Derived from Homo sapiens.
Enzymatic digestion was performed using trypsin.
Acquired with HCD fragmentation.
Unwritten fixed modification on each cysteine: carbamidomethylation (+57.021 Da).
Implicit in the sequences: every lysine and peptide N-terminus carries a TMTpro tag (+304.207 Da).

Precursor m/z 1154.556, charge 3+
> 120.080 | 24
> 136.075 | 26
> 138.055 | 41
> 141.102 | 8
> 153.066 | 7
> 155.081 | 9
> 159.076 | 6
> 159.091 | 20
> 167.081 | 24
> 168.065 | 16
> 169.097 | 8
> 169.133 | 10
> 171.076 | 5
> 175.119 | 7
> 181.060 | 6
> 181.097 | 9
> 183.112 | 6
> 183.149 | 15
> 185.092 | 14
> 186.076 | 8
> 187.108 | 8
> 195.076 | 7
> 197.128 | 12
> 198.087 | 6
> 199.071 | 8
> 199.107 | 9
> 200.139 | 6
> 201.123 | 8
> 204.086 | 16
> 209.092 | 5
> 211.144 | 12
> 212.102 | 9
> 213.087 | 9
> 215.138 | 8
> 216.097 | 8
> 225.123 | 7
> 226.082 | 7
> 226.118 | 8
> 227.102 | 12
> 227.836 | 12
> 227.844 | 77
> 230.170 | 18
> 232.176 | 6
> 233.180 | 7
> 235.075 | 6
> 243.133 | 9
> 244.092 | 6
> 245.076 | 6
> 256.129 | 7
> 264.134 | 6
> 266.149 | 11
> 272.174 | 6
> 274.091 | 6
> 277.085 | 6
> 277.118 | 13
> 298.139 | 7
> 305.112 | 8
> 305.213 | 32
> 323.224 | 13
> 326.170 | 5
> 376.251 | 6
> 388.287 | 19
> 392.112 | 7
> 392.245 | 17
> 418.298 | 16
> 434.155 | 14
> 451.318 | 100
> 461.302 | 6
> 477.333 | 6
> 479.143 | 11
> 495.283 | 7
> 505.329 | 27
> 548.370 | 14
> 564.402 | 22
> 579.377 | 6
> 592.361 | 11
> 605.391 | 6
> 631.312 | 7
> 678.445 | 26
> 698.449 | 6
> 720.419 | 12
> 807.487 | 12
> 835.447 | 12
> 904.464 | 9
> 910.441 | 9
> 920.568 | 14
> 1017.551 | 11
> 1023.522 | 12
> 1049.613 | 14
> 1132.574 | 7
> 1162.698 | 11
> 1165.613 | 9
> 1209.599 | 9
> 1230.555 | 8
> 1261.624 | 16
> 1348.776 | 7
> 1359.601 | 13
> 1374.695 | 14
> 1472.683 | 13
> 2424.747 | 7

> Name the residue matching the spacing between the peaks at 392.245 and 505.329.
Gap: 113.084 | Match: leucine or isoleucine (L/I) | Residue mass: 113.084

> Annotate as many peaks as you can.
451.318 (y1 +K) | 564.402 (y2 +I) | 678.445 (y3 +N) | 807.487 (y4 +E) | 920.568 (y5 +L) | 1049.613 (y6 +E) | 1162.698 (y7 +I) | 1348.776 (y8 +W) | 392.245 (b1 +S) | 505.329 (b2 +I) | 592.361 (b3 +S) | 720.419 (b4 +Q) | 835.447 (b5 +D) | 1230.555 (b8 +S[Phospho]LD) | 1359.601 (b9 +E) | 1472.683 (b10 +L) | 904.464 (b6-H3PO4) | 1017.551 (b7-H3PO4) | 1132.574 (b8-H3PO4) | 1261.624 (b9-H3PO4) | 1374.695 (b10-H3PO4) | 477.333 (a2) | 392.112 (M[Oxidation]ED internal) | 479.143 (SM[Oxidation]ED internal) | 136.075 (immonium Y) | 159.091 (immonium W) | 305.213 (cleaved tag)

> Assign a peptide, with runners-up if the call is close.
SISQDS[Phospho]LDELSM[Oxidation]EDYWIELENIK (99%)

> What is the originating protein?
Rho GTPase-activating protein 18 (ARHGAP18, Q8N392), residues 64 to 86.

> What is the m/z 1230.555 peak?
At m/z 1230.555 the ion is b8, which denotes the first 8 residues (SISQDSLD), charge 1+.